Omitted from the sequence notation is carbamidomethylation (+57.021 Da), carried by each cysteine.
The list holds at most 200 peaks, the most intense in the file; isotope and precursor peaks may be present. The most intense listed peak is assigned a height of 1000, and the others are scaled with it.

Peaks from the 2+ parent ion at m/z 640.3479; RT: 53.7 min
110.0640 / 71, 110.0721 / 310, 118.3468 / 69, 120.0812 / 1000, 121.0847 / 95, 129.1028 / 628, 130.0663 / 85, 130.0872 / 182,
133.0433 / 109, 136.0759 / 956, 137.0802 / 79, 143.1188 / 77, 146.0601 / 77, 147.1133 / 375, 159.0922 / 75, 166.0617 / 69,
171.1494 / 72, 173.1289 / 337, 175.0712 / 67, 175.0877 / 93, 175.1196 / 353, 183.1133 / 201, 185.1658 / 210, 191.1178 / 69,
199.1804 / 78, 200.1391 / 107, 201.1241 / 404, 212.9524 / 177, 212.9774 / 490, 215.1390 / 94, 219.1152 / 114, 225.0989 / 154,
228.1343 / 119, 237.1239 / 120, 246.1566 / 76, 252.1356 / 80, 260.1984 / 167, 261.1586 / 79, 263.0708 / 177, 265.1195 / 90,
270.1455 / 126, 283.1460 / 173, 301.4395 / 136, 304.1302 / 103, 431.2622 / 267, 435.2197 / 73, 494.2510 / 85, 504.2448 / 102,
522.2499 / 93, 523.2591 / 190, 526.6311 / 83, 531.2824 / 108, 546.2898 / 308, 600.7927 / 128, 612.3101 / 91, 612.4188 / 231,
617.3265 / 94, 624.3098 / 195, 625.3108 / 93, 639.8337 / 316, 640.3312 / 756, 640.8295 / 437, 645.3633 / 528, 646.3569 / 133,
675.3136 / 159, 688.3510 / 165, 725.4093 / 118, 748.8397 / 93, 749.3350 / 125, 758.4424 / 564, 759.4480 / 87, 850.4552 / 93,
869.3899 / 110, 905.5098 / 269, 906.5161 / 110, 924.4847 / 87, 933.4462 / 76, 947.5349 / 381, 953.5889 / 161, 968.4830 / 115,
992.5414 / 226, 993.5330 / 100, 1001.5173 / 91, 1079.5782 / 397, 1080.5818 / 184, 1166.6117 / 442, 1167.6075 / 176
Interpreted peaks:
120.0812 → imm(F)
129.1028 → y1-H2O
758.4424 → y7
645.3633 → y6
1166.6117 → y11
201.1241 → b2
1079.5782 → y10
147.1133 → y1
173.1289 → a2
546.2898 → y5
905.5098 → y8
431.2622 → y4
992.5414 → y9
183.1133 → b2-H2O
1080.5818 → y10+i
130.0872 → y1-NH3
1167.6075 → y11+i
260.1984 → y2
270.1455 → b3-H2O
228.1343 → int(NL)
906.5161 → y8+i
531.2824 → y10-H2O²⁺
200.1391 → int(NL-CO)
504.2448 → b5-H2O
121.0847 → imm(F)+i
617.3265 → b6-H2O
759.4480 → y7+i
261.1586 → int(FL)
175.0712 → int(SS)
Top hit: ISSSFLVDGNLK
Confidence in the match: 99%
Precursor mass error: -0.6 ppm; Share of listed intensity explained: 45%; Bond coverage: 10 of 11; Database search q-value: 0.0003; From protein: Amine oxidase (aoc2, A0A8M1N4I9); Location: 483-494; Protein's organism: Danio rerio; Residues the ladder does not order: G9-N10

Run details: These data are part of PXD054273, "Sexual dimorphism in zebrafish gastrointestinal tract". Organism: Danio rerio. Conditions of this sample: material: gastrointestinal tract. Digested with trypsin. Instrument: Q Exactive HF (fragmentation by HCD).